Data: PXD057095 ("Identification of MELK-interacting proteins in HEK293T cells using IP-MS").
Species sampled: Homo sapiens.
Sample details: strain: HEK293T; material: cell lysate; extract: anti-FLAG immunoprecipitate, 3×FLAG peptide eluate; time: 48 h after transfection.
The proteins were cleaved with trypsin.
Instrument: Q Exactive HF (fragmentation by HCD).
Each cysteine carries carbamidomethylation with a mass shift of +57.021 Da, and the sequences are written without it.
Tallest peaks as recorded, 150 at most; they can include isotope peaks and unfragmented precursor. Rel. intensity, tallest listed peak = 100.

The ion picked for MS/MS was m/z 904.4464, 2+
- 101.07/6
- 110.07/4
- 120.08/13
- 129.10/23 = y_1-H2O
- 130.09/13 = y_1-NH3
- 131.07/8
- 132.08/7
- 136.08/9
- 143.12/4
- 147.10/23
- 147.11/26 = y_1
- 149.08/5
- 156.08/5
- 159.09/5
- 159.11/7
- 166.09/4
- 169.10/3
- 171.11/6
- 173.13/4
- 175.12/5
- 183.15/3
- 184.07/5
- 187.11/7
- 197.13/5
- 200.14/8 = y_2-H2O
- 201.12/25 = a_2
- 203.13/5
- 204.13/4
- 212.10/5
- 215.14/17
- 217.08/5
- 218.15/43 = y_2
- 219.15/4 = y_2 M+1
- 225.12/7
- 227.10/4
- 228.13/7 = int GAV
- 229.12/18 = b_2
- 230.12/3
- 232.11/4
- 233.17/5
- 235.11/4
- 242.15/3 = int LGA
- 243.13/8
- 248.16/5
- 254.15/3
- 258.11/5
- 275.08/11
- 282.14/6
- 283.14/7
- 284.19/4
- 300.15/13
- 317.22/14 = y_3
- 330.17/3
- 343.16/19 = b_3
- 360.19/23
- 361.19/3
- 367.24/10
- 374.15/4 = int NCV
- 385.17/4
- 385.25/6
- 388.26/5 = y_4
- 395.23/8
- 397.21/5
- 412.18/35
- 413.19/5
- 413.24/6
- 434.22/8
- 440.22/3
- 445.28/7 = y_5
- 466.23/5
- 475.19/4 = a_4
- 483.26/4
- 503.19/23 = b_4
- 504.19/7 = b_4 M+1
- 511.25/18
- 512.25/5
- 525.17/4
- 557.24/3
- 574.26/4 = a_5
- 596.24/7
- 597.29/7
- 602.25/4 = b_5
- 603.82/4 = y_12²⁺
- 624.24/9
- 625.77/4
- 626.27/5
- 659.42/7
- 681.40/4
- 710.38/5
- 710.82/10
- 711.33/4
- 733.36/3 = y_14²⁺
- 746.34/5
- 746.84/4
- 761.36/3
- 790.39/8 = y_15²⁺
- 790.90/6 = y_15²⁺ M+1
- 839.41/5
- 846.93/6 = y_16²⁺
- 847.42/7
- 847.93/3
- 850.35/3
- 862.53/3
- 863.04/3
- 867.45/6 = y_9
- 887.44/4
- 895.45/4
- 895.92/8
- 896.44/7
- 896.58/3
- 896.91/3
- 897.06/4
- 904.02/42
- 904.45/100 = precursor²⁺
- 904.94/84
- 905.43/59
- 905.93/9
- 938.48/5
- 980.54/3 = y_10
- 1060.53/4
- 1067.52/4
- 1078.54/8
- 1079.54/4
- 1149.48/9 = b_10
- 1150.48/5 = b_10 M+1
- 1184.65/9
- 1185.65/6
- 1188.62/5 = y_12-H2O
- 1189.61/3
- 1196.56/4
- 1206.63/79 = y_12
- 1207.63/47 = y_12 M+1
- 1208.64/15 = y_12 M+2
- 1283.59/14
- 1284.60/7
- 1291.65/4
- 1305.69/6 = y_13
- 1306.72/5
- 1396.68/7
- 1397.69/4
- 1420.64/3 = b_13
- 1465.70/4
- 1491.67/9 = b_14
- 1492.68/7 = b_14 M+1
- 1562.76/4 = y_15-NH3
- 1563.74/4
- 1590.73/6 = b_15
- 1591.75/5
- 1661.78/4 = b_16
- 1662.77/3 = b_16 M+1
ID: DLNCVPEIADTLGAVAK with a sodium ion in place of a proton (+21.982 Da); the site is not settled, probability 0.90
Precursor neutral mass: 1806.878 Da